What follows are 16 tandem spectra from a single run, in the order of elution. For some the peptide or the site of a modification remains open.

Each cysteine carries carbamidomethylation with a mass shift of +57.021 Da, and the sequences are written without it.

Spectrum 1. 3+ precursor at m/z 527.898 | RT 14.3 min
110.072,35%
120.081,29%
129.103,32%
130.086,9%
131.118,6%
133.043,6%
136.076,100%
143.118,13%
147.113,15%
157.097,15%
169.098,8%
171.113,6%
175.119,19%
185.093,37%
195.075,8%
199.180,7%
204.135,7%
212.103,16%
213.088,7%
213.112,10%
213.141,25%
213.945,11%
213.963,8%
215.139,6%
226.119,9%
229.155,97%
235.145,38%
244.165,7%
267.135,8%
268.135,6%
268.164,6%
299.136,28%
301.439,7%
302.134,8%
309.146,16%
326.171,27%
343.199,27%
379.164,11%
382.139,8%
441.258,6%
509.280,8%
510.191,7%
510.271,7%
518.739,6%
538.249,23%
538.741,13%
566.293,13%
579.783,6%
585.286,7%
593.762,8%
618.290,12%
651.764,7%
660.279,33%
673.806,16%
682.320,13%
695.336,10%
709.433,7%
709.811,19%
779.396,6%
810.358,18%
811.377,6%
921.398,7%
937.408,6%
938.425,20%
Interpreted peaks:
175.119  y_1
566.293  y_4
695.336  y_5
810.358  y_6
938.425  y_7
538.249  y_8^2
660.279  y_10^2
709.811  y_11^2
921.398  y_7-17
593.762  y_9-18^2
651.764  y_10-17^2
235.145  a_2
382.139  internal DEH
510.191  internal DEHQ
110.072  imm(H)
136.076  imm(Y)
Plausible peptides:
1. YVDEHQN(deam)EYVER - 0.98
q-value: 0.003

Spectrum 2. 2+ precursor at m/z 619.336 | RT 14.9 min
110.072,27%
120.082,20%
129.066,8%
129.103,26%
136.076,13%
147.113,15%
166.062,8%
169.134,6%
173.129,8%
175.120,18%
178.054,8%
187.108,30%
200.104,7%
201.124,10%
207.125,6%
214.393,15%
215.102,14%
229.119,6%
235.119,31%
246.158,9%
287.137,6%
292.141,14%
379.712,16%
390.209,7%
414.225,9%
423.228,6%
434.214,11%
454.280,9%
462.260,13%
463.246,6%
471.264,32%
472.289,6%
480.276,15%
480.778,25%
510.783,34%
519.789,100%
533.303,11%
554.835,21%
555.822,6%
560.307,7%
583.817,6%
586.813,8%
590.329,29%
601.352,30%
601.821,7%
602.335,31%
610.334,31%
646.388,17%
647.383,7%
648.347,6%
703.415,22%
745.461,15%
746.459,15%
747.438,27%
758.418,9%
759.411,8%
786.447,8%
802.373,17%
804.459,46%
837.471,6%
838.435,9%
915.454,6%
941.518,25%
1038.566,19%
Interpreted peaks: no assignments
Plausible peptides: no reliable match

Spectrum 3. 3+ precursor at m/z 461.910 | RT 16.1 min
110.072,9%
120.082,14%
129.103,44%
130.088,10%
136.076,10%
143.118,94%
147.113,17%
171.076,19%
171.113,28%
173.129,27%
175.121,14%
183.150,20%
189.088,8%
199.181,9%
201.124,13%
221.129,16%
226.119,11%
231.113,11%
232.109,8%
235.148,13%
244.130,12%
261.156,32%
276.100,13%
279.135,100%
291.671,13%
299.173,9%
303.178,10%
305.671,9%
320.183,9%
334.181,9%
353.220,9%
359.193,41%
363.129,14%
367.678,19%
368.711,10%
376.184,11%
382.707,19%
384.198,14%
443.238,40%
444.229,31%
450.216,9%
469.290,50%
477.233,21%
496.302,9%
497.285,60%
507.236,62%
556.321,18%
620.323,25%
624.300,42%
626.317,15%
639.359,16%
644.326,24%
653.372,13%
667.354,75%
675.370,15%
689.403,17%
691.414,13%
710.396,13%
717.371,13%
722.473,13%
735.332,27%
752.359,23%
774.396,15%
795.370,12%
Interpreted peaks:
175.121  y_1
303.178  y_3
450.216  y_4
507.236  y_5
620.323  y_6
717.371  y_7
359.193  y_7^2
774.396  y_8
444.229  y_9^2
384.198  b_4
497.285  b_5
305.671  b_6^2
667.354  b_7
334.181  b_7^2
382.707  b_8^2
443.238  y_5-64
556.321  y_6-64
653.372  y_7-64
710.396  y_8-64
469.290  a_5
639.359  a_7
Plausible peptides:
1. GRP(ox)GIP(ox)GPLGM(ox)AGR - 0.70

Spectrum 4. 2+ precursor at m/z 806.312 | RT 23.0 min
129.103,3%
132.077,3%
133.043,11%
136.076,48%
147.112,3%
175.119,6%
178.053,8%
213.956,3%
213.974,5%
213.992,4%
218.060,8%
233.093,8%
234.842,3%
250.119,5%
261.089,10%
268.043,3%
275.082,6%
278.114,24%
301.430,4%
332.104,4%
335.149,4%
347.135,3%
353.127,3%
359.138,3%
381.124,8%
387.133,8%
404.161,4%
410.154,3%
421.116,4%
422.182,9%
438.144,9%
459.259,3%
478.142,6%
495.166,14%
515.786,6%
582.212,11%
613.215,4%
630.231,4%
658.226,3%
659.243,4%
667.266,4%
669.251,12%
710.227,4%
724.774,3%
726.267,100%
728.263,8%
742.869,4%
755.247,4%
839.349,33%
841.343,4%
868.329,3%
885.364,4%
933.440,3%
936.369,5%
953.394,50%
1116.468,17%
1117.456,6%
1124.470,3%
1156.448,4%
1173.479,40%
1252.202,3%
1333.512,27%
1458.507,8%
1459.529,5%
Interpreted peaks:
175.119  y_1
335.149  y_2
422.182  y_3
582.212  y_4
669.251  y_5
726.267  y_6
839.349  y_7
953.394  y_8
1116.468  y_9
1173.479  y_10
1333.512  y_11
667.266  y_11^2
278.114  b_2
438.144  b_3
495.166  b_4
658.226  b_5
885.364  b_7
936.369  y_8-17
1156.448  y_10-17
261.089  b_2-17
421.116  b_3-17
478.142  b_4-17
755.247  b_6-17
868.329  b_7-17
250.119  a_2
410.154  a_3
630.231  a_5
218.060  internal CG
275.082  internal NC
332.104  internal NCG
381.124  internal CGY
133.043  imm(C(cam))
136.076  imm(Y)
Plausible peptides:
1. YNCGYNLGSCSCR picked at isotope +1 - 0.99
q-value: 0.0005

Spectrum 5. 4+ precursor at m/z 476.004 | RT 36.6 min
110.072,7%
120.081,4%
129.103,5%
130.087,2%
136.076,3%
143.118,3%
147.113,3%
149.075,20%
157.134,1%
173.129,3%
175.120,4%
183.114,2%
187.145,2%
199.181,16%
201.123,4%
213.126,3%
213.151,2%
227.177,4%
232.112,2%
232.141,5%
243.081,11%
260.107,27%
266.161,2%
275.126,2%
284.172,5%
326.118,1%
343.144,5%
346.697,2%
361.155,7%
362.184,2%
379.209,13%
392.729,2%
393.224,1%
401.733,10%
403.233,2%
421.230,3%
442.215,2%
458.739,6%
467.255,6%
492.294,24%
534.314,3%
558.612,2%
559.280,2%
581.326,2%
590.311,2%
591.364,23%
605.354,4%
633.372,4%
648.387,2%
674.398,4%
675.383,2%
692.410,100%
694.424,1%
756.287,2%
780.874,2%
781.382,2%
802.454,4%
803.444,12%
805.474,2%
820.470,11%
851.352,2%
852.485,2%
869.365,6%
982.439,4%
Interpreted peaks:
147.113  y_1
284.172  y_2
421.230  y_3
534.314  y_4
605.354  y_5
346.697  y_6^2
805.474  y_7
403.233  y_7^2
590.311  y_11^2
780.874  y_14^2
558.612  y_15^3
227.177  b_2
129.103  y_1-18
130.087  y_1-17
266.161  y_2-18
199.181  a_2
110.072  imm(H)
781.382  y_14^2 isotope
Plausible peptides:
1. ILLDEHTSADLSALHHK picked at isotope +1 - 0.90
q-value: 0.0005

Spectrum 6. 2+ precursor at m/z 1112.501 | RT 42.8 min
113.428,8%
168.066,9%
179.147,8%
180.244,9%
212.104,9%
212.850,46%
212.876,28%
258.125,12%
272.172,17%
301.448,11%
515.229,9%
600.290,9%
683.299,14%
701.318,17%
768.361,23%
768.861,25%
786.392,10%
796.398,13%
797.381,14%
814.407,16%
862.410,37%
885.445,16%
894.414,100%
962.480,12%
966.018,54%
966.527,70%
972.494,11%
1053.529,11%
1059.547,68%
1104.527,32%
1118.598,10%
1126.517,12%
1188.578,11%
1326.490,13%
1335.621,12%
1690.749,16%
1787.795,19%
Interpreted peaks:
272.172  y_2
962.480  y_8
1059.547  y_9
1188.578  y_10
1335.621  y_11
1690.749  y_14
1787.795  y_15
894.414  y_15^2
862.410  y_15-64^2
515.229  b_5-18
Plausible peptides:
1. AYNSPPEEM(ox)EPPETSIYPR picked at isotope +1 - 0.90
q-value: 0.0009

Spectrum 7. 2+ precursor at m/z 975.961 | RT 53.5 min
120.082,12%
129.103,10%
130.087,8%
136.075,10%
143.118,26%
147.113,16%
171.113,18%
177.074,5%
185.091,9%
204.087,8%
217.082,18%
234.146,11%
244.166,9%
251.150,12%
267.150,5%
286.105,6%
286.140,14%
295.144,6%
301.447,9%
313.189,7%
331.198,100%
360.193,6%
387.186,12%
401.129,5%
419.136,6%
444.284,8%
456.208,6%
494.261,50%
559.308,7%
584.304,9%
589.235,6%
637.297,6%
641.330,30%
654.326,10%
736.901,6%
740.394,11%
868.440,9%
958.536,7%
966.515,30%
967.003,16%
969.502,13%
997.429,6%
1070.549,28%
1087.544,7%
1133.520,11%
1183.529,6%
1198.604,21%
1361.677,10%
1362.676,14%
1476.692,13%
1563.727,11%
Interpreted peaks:
147.113  y_1
234.146  y_2
331.198  y_3
494.261  y_4
641.330  y_5
740.394  y_6
868.440  y_7
969.502  y_8
1070.549  y_9
1198.604  y_10
1361.677  y_11
1476.692  y_12
1563.727  y_13
171.113  b_2
286.140  b_3
387.186  b_4
589.235  b_6
129.103  y_1-18
130.087  y_1-17
313.189  y_3-18
456.208  b_5-18
143.118  a_2
185.091  internal PS
217.082  internal DT
120.082  imm(F)
136.075  imm(Y)
1362.676  y_11 isotope
Plausible peptides:
1. GIDTSDYQTTQVFYPSK picked at isotope +1 - 0.99
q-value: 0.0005

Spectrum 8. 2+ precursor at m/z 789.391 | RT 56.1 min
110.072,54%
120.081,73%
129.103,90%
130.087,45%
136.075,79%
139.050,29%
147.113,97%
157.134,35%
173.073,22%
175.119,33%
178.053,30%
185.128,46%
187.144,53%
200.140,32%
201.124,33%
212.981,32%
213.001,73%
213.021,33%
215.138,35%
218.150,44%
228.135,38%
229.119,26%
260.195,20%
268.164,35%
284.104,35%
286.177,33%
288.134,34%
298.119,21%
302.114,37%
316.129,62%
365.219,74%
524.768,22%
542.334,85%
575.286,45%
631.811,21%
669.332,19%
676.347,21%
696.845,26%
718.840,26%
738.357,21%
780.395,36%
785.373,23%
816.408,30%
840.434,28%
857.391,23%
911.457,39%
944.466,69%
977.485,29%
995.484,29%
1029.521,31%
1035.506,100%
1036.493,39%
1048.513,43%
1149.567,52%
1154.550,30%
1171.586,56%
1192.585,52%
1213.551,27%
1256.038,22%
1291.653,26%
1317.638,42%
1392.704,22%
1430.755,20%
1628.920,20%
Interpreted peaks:
147.113  y_1
218.150  y_2
365.219  y_3
840.434  y_7
911.457  y_8
1048.513  y_9
524.768  y_9^2
1149.567  y_10
575.286  y_10^2
316.129  b_2
738.357  b_6
995.484  b_9
1213.551  b_10
129.103  y_1-18
130.087  y_1-17
200.140  y_2-18
201.124  y_2-17
298.119  b_2-18
977.485  b_9-18
288.134  a_2
780.395  precursor-18^2
110.072  imm(H)
120.081  imm(F)
Plausible peptides:
1. EWITHASGIW(diox)FAK - 0.90
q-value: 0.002

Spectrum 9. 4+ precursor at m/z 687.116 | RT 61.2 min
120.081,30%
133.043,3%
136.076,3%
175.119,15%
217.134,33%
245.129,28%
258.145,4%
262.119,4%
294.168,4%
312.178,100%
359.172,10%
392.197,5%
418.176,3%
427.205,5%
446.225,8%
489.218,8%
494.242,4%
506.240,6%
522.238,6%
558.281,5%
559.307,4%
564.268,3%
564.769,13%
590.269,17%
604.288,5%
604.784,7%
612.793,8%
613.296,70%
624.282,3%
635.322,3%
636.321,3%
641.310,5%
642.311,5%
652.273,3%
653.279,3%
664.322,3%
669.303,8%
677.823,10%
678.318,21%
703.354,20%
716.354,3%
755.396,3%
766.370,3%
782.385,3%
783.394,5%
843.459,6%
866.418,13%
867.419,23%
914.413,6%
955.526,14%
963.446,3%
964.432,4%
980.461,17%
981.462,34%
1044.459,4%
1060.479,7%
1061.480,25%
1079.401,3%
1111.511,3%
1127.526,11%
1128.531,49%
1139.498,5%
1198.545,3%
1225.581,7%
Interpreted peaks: no assignments
Plausible peptides: no reliable match

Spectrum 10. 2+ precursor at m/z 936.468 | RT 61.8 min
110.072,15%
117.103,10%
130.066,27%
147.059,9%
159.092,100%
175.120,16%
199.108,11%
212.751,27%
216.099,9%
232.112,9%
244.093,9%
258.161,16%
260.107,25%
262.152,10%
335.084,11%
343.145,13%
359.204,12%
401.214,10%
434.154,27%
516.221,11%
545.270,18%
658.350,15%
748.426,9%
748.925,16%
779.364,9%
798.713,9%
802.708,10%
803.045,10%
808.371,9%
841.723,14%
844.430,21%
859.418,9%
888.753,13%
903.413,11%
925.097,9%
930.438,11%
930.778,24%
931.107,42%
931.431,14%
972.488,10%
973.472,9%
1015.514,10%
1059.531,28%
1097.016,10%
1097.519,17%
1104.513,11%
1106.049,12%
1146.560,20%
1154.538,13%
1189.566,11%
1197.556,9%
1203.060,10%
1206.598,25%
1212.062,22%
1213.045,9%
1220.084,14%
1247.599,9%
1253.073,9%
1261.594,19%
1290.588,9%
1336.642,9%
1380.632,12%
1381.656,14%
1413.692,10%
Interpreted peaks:
175.120  y_1
401.214  y_3
1413.692  y_13
244.093  b_3
1097.519  b_11-17
216.099  a_3
Plausible peptides:
1. DAGLTGPFQLNSPATPER picked at isotope +1 - 0.40

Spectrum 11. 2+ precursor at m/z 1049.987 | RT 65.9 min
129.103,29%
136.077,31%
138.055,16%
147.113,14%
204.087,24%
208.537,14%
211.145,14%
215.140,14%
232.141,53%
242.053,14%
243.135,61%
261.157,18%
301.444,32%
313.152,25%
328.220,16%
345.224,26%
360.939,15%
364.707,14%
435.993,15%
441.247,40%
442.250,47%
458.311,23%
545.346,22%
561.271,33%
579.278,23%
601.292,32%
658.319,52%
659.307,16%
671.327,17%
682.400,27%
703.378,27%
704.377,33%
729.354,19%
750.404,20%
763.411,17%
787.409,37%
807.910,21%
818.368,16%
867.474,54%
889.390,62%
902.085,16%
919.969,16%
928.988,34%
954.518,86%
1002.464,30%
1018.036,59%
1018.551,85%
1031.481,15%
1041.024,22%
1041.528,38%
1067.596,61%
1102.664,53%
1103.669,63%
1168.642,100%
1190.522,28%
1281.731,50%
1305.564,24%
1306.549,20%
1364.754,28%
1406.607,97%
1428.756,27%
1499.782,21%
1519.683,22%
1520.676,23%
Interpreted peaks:
147.113  y_1
261.157  y_3
601.292  y_6
658.319  y_7
729.354  y_8
889.390  y_9
1002.464  y_10
1190.522  y_12
1305.564  y_13
1406.607  y_14
1519.683  y_15
579.278  b_6
129.103  y_1-18
561.271  b_6-18
136.077  imm(Y)
1520.676  y_15 isotope
Plausible peptides:
1. SAYGSLITDGMICAGPNEGGK picked at isotope +1 - 0.99
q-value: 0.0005

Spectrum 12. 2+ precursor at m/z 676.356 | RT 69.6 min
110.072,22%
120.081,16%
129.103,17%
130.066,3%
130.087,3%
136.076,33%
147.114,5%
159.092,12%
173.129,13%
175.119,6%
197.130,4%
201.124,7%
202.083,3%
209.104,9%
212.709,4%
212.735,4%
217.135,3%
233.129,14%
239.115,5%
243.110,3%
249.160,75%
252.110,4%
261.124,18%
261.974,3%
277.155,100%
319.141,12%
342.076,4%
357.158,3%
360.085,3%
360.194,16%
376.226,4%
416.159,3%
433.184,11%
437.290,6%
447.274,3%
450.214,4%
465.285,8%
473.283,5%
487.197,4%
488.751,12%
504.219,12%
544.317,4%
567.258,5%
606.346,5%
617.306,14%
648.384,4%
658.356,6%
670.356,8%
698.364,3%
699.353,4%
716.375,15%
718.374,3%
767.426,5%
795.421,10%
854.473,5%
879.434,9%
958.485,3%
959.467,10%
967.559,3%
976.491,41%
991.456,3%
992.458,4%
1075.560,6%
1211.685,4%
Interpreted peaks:
319.141  y_2
433.184  y_3
504.219  y_4
617.306  y_5
716.375  y_6
879.434  y_7
976.491  y_8
488.751  y_8^2
1075.560  y_9
277.155  b_2
376.226  b_3
416.159  y_3-17
487.197  y_4-17
699.353  y_6-17
959.467  y_8-17
249.160  a_2
197.130  internal VP
233.129  internal PY-28
252.110  internal NH
261.124  internal PY
360.194  internal YVP
544.317  internal PYVIA
658.356  internal PYVIAN
110.072  imm(H)
136.076  imm(Y)
Plausible peptides:
1. IYVPYVIANHY - 0.99
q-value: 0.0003

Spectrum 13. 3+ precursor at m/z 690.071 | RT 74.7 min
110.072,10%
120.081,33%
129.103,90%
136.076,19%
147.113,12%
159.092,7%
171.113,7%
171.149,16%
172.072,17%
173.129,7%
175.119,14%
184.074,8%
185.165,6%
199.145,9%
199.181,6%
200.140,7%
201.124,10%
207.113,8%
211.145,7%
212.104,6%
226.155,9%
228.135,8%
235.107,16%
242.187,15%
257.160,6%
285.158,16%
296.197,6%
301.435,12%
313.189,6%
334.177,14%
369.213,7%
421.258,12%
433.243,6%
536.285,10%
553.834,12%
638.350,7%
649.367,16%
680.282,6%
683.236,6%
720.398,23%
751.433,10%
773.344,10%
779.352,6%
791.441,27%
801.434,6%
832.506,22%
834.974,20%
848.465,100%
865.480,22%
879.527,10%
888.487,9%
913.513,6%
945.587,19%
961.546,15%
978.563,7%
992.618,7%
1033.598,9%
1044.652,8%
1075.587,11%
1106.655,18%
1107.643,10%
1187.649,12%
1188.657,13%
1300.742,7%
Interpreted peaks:
175.119  y_1
421.258  y_3
536.285  y_4
649.367  y_5
720.398  y_6
791.441  y_7
848.465  y_8
961.546  y_9
1075.587  y_10
1188.657  y_11
913.513  y_17^2
242.187  b_2
879.527  b_8
992.618  b_9
1106.655  b_10
553.834  b_10^2
257.160  y_2-17
285.158  internal NIG
313.189  internal KPS
638.350  internal PKPSVE
120.081  imm(F)
Plausible peptides:
1. IKPKPSVEINIGAALDFVR picked at isotope +1 - 0.99
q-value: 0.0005

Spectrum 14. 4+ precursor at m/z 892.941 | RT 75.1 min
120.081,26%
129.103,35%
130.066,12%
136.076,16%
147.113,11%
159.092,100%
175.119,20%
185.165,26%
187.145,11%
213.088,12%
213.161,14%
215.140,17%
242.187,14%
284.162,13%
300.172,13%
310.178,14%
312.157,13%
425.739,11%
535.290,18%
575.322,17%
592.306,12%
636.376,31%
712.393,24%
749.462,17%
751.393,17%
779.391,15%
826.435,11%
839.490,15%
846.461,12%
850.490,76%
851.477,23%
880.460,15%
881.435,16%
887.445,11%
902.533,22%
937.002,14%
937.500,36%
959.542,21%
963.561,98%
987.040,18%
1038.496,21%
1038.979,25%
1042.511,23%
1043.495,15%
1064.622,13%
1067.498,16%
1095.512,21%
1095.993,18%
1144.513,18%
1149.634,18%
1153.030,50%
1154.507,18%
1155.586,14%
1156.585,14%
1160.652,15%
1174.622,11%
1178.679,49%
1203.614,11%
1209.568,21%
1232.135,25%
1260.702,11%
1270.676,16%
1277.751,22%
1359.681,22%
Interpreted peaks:
175.119  y_1
712.393  y_6
826.435  y_7
1042.511  y_9
1155.586  y_10
1359.681  y_12
881.435  y_16^2
1038.496  y_19^2
1095.512  y_21^2
1153.030  y_22^2
1209.568  y_23^2
213.088  b_2
312.157  b_3
425.739  b_8^2
963.561  b_9
1149.634  b_10
575.322  b_10^2
1144.513  y_22-17^2
284.162  a_3
185.165  internal VL-28
213.161  internal VL
300.172  internal LW
636.376  internal PVKDPV
120.081  imm(F)
159.092  imm(W)
1156.585  y_10 isotope
Plausible peptides:
1. DPVKDPVVLWLN(deam)GGPGCSSLDGFLSENGPFHVR picked at isotope +2 - 0.90

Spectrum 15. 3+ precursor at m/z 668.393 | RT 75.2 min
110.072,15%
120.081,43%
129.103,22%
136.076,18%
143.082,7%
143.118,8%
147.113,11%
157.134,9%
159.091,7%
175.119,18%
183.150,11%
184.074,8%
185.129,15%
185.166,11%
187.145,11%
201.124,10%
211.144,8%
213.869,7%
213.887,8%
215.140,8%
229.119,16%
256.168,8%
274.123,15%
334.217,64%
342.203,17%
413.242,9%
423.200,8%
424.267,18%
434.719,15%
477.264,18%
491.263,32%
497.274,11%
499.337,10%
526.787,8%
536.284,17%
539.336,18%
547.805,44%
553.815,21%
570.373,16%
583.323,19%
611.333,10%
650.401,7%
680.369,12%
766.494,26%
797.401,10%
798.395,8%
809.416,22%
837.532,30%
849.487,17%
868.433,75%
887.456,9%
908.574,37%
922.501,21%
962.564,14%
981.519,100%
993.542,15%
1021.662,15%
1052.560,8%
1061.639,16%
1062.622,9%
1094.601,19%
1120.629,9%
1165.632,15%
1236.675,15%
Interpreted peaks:
147.113  y_1
499.337  y_4
570.373  y_5
334.217  y_6^2
766.494  y_7
837.532  y_8
908.574  y_9
1021.662  y_10
423.200  b_4
536.284  b_5
797.401  b_7
868.433  b_8
434.719  b_8^2
981.519  b_9
491.263  b_9^2
1094.601  b_10
547.805  b_10^2
1165.632  b_11
583.323  b_11^2
1236.675  b_12
129.103  y_1-18
650.401  y_6-17
143.082  internal AA
157.134  internal AL-28
185.129  internal AL
256.168  internal LAA
424.267  internal PAVR
110.072  imm(H)
120.081  imm(F)
Plausible peptides:
1. ADVHIFNALLAAVPAVRPK picked at isotope +1 - 0.99
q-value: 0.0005

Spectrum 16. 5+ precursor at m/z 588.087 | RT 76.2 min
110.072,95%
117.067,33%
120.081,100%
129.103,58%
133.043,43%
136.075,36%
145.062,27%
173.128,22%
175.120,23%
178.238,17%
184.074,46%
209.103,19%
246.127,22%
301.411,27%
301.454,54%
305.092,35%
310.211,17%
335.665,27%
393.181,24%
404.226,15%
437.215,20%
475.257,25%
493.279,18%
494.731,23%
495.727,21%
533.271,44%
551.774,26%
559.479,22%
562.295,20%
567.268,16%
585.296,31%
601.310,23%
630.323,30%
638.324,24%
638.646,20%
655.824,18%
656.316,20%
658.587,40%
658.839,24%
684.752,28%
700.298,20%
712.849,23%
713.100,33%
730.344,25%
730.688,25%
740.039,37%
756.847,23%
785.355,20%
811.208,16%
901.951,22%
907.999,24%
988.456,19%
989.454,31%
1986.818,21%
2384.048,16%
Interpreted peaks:
175.120  y_1
404.226  y_3
533.271  y_4
335.665  y_5^2
785.355  y_6
393.181  y_6^2
989.454  y_8
551.774  y_9^2
655.824  y_11^2
901.951  y_15^2
740.039  y_19^3
145.062  b_2
305.092  b_3
700.298  b_12^2
756.847  b_13^2
117.067  a_2
209.103  internal HA
493.279  internal HELL
110.072  imm(H)
120.081  imm(F)
133.043  imm(C(cam))
136.075  imm(Y)
Plausible peptides:
1. SGCLYHSTVQHELLHALGFN(deam)HEQTR picked at isotope +1 - 0.90

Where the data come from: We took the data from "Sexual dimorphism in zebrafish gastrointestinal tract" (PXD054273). The sample was prepared from Danio rerio. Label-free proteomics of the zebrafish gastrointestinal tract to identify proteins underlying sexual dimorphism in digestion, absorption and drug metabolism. The peptides result from digestion with trypsin. Instrument: Q Exactive HF, HCD.